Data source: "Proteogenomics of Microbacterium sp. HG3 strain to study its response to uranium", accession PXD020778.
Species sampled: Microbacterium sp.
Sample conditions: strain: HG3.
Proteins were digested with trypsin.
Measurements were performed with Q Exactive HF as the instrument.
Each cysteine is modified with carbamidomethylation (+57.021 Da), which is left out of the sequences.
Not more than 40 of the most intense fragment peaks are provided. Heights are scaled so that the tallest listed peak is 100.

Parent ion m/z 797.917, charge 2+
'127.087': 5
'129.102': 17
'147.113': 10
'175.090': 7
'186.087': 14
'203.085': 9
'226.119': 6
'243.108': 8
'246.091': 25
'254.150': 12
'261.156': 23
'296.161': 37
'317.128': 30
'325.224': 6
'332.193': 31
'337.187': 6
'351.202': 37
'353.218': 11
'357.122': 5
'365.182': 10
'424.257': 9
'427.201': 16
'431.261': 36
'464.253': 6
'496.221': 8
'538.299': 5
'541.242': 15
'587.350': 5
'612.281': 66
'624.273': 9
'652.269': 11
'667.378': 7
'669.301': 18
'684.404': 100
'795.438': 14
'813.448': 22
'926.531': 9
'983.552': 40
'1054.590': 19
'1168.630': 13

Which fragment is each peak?
147.113 (y1), 261.156 (y2), 332.193 (y3), 431.261 (y4), 587.350 (y6), 684.404 (y7), 813.448 (y8), 926.531 (y9), 983.552 (y10), 1054.590 (y11), 1168.630 (y12), 296.161 (b3), 427.201 (b4), 541.242 (b5), 612.281 (b6), 669.301 (b7), 129.102 (y1-H2O), 667.378 (y7-NH3), 795.438 (y8-H2O), 175.090 (int. AM-CO), 186.087 (int. NA), 203.085 (int. AM), 243.108 (int. NAG), 246.091 (int. MN), 254.150 (int. PGV), 317.128 (int. AMN), 353.218 (int. PGVV), 424.257 (int. PGVVA), 538.299 (int. PGVVAN)

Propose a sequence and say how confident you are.
(pyro)-QIAMNAGLEPGVVANK
Certainty: 0.99